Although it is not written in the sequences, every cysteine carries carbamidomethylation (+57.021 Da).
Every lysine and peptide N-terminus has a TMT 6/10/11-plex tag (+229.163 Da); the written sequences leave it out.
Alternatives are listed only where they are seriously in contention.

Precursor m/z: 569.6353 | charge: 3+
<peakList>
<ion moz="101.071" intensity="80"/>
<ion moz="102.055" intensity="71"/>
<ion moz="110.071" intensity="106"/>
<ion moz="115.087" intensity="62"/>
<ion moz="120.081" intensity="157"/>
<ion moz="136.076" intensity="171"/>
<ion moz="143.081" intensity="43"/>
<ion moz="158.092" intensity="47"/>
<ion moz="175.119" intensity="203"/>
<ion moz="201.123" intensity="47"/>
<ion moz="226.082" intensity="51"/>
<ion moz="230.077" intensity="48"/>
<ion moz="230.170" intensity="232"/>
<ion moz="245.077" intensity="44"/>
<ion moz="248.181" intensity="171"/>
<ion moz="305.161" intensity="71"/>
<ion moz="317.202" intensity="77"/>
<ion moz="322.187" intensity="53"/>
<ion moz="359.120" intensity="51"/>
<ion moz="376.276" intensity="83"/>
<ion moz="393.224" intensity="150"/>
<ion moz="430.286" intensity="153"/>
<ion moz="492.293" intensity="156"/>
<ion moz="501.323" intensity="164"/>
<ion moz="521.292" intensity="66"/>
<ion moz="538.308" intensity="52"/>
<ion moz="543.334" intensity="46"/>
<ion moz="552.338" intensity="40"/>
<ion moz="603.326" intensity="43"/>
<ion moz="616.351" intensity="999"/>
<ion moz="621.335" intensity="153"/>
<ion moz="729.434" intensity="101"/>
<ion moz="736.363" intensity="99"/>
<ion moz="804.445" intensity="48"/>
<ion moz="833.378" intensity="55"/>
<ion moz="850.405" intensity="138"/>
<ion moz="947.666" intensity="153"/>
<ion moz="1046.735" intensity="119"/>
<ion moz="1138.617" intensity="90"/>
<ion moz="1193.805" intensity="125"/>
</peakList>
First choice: SLADLQNDEVAFR - secure
Modified residues: only the fixed ones | Elemental formula: C71[13C]4H120N19[15N]O25 | Matched intensity: 69% | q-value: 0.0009 | Protein match: Small ribosomal subunit protein eS1 (RPS3A, P61247) | Position in protein: 70-82 | Organism: Homo sapiens | Precursor neutral mass: 1705.884 Da | Termini: one end was not made by the enzyme | Order not shown by the fragments: none
Matched peaks:
| m/z | ion |
|---|---|
| 101.071 | imm Q |
| 102.055 | imm E |
| 120.081 | imm F |
| 158.092 | y1-17 |
| 175.119 | y1 |
| 230.077 | int. ND |
| 230.170 | whole tag |
| 245.077 | int. DE |
| 305.161 | y2-17 |
| 317.202 | b1 |
| 322.187 | y2 |
| 359.120 | int. NDE |
| 393.224 | y3 |
| 430.286 | b2 |
| 492.293 | y4 |
| 501.323 | b3 |
| 603.326 | y5-18 |
| 616.351 | b4 |
| 621.335 | y5 |
| 729.434 | b5 |
| 736.363 | y6 |
| 833.378 | y7-17 |
| 850.405 | y7 |

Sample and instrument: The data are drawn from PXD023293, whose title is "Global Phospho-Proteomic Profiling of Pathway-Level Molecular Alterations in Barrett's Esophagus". In terms of species, the sample is from Homo sapiens. Pilot study mapping proteome and phosphoproteome changes in Barrett's esophagus lesions versus paired adjacent normal squamous tissue and biopsies from non-Barrett's patients. Two cohorts of ten biopsies each (discovery, deeply fractionated; validation, shallow) were TMT-multiplexed, with phosphopeptide enrichment. Sample details: material: esophageal biopsy; multiplexed: Barrett's esophagus, paired adjacent normal and non-Barrett's control biopsies. Digestion enzyme: trypsin. Which instrument? Q Exactive HF-X. Where isotope peaks gave a fragment's charge, it was converted to its singly charged m/z.